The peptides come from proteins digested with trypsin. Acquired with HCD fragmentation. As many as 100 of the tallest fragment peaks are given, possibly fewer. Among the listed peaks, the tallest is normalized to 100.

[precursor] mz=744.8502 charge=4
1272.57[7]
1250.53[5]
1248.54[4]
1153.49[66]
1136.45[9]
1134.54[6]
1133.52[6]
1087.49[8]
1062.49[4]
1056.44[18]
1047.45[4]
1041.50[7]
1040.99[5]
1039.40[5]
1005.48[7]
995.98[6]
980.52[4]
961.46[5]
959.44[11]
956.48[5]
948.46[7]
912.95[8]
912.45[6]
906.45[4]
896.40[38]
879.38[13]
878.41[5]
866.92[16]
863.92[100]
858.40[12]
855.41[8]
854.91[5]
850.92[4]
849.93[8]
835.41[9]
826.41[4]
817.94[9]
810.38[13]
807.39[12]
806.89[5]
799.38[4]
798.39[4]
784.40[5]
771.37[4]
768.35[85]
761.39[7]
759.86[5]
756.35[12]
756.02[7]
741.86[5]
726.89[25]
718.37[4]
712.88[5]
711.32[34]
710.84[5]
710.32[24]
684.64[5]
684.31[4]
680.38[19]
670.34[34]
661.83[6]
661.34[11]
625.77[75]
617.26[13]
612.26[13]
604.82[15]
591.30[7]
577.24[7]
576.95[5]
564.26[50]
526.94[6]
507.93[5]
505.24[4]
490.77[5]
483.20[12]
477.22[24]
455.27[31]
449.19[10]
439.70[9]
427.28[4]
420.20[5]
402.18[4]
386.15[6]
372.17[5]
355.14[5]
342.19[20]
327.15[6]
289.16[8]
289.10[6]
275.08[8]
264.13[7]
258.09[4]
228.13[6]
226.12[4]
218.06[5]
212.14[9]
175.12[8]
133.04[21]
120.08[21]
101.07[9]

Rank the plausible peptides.
GQRLPQKGDVEMLC(cam)GGPPC(cam)QGFSGMNR (0.99)

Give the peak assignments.
101.07 is imm Q, 120.08 is imm F, 133.04 is imm C(cam), 175.12 is y1, 218.06 is internal C(cam)G, 226.12 is internal PQ, 258.09 is internal PC(cam), 275.08 is internal C(cam)GG, 289.10 is internal C(cam)Q, 289.16 is y2, 342.19 is b3, 355.14 is internal PPC(cam), 386.15 is internal PC(cam)Q, 420.20 is y3, 427.28 is a4, 439.70 is y8-H2O²⁺, 455.27 is b4, 477.22 is y4, 483.20 is internal PPC(cam)Q, 490.77 is b9²⁺, 564.26 is y5, 604.82 is b11²⁺, 617.26 is y11-NH3²⁺, 625.77 is y11²⁺, 661.34 is b12-H2O²⁺, 661.83 is b12-NH3²⁺, 670.34 is b12²⁺, 680.38 is b6, 711.32 is y6, 718.37 is b13-NH3²⁺, 726.89 is b13²⁺, 756.02 is b21³⁺, 756.35 is b21³⁺ isotope, 768.35 is y7, 798.39 is b14-NH3²⁺, 806.89 is b14²⁺, 826.41 is b15-H2O²⁺, 835.41 is b15²⁺, 854.91 is b16-H2O²⁺, 855.41 is b16-NH3²⁺, 863.92 is b16²⁺, 879.38 is y8-NH3, 896.40 is y8, 912.45 is b17²⁺, 912.95 is b17²⁺ isotope, 980.52 is b9, 1039.40 is y9-NH3, 1040.99 is b19²⁺, 1041.50 is b19²⁺ isotope, 1056.44 is y9, 1133.52 is b21²⁺, 1136.45 is y10-NH3, 1153.49 is y10, 1250.53 is y11

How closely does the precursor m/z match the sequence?
The calculated m/z equals 744.8478; accordingly, the error equals +3.2 ppm.